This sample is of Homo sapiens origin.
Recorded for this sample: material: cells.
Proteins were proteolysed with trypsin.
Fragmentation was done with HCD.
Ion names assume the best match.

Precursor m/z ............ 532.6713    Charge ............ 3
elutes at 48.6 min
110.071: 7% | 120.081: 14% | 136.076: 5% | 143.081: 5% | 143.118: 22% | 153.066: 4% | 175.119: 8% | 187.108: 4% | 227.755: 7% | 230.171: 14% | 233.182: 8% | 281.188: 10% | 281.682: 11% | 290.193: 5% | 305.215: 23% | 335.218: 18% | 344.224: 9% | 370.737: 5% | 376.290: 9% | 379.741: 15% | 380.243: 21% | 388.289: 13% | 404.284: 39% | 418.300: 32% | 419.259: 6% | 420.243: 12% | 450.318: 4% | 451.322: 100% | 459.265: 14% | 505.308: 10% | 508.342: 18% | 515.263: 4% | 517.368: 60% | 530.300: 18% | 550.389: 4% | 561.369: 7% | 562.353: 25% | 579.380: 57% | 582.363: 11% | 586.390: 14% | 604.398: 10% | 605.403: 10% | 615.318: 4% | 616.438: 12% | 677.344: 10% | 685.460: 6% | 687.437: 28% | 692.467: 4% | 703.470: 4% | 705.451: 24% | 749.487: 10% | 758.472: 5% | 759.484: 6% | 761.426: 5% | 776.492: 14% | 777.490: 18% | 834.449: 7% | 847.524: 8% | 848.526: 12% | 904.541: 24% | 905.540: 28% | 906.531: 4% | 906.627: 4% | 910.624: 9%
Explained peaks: internal AA = 143.081, y_2-NH3^2 = 281.682, y_2^2 = 290.193, tag ion = 305.215, a_1 = 376.290, b_1 = 404.284, y_1 = 451.322, b_2 = 517.368, y_2-H2O = 561.369, y_2-NH3 = 562.353, y_2 = 579.380, b_3-H2O = 586.390, b_3 = 604.398, b_4-H2O = 687.437, y_3 = 692.467, b_4 = 705.451, y_4 = 749.487, b_5-H2O = 758.472, b_5 = 776.492, b_6 = 847.524, b_7 = 904.541
Plausible peptides:
1) (tmtpro)-VLSTAAGIQK(tmtpro) (almost certain, 99%)
Formula: C59[13C]14H128N14[15N]4O20; Calculated monoisotopic mass: 1594.9903 Da; Intensity explained: 51%; Backbone bonds with an ion: 9 of 9; Organism: Homo sapiens; Precursor neutral mass: 1594.992 Da